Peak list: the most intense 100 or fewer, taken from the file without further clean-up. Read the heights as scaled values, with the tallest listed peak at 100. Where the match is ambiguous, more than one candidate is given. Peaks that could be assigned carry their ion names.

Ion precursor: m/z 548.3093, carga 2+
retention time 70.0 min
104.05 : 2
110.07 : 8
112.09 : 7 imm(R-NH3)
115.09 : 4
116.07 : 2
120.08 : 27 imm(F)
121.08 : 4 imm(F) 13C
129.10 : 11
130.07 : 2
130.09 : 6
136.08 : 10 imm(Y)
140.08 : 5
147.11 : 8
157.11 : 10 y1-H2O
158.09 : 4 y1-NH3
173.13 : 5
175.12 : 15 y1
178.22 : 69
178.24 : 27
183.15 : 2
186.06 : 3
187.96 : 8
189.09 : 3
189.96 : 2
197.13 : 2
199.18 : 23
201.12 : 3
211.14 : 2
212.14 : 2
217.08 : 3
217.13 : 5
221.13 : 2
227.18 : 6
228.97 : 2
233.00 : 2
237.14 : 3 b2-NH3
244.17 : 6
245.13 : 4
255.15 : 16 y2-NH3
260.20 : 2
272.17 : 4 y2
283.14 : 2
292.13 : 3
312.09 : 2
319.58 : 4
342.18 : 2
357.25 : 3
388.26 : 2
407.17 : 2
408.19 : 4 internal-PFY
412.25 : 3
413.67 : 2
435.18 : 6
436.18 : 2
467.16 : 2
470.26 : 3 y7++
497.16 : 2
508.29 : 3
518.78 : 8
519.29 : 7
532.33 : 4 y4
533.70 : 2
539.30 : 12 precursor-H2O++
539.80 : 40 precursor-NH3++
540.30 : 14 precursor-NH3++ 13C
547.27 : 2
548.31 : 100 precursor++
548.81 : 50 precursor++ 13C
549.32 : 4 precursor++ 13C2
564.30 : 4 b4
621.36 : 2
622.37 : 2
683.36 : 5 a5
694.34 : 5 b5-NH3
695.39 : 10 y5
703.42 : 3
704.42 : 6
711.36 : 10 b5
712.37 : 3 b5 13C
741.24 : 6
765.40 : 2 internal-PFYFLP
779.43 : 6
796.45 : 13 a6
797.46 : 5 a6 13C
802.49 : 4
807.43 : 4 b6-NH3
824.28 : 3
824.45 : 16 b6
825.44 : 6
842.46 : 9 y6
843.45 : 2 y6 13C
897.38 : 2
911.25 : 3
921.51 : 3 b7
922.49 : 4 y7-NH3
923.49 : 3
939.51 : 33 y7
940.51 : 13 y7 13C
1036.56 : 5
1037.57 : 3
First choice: RPFYFLPR, probability 99%
Monoisotopic mass: 1094.6025 Da
Bond coverage: 7 of 7
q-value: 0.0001
Measured neutral mass: 1094.604 Da
Residues the ladder does not order: none

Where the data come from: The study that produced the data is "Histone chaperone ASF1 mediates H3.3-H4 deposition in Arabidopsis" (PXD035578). Sample: Arabidopsis thaliana. Sample conditions: strain: Col-0; method: IP-MS, 140 min gradient, Orbitrap. The peptides result from digestion with trypsin. Fragmentation mode: HCD.